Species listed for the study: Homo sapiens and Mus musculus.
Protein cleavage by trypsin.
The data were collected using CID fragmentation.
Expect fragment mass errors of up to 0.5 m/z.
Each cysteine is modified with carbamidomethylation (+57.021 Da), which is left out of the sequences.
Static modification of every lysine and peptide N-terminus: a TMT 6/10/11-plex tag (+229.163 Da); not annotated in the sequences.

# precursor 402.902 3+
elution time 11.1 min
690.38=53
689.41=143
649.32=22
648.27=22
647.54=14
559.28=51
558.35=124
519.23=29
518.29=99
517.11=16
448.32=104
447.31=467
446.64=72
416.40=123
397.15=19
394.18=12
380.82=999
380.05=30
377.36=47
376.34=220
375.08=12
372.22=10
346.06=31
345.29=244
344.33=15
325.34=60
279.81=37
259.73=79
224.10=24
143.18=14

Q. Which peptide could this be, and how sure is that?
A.
  EAQMAAK (very high)

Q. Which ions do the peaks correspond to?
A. y2^2+ at 224.10, y3^2+ at 259.73, y4^2+ at 325.34, b4^2+ at 345.29, y1 at 376.34, y1 isotope at 377.36, b5^2+ at 380.82, b6^2+ at 416.40, y2 at 447.31, y2 isotope at 448.32, y3 at 518.29, y3 isotope at 519.23, b3 at 558.35, b3 isotope at 559.28, b4 at 689.41, b4 isotope at 690.38

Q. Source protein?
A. Stathmin (STMN1, P16949, Homo sapiens), residues 113 to 119 (other genes whose proteins hold it: 1).

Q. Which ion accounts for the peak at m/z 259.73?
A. The ion y3^2+ gives the peak at m/z 259.73; it corresponds to the last 3 residues (AAK), charge 2+.

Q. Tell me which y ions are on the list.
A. y1, y2, y3 and y4.

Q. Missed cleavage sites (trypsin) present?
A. No missed cleavages.